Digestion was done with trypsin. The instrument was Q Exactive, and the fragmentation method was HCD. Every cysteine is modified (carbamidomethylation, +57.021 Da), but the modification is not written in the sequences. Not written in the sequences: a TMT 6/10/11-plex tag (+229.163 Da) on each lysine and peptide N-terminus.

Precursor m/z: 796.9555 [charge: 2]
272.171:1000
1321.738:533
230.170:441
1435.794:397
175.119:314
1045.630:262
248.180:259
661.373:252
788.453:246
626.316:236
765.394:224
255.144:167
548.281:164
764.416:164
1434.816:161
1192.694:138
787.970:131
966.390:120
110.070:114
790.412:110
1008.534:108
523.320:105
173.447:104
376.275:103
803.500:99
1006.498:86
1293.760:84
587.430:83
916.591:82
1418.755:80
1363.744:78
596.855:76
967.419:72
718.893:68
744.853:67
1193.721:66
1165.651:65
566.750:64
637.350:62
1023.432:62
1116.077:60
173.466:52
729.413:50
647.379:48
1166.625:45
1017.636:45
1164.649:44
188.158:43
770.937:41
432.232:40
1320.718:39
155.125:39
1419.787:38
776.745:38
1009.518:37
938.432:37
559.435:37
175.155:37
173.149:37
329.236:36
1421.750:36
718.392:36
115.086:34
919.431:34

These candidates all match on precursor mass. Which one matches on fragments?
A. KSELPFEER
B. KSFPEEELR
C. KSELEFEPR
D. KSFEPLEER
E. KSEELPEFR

(C)

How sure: confident, 99%
Fragment matches: 175.12 (y(1)), 272.17 (y(2)), 548.28 (y(4)), 790.41 (y(6)), 1006.50 (y(8)), 587.43 (b(1)), 803.50 (b(3)), 916.59 (b(4)), 1045.63 (b(5)), 523.32 (b(5)++), 1192.69 (b(6)), 596.86 (b(6)++), 1321.74 (b(7)), 661.37 (b(7)++), 255.14 (y(2)-NH3), 559.44 (a(1)), 1017.64 (a(5)), 788.45 (precursor-NH3++), 230.17 (whole tag)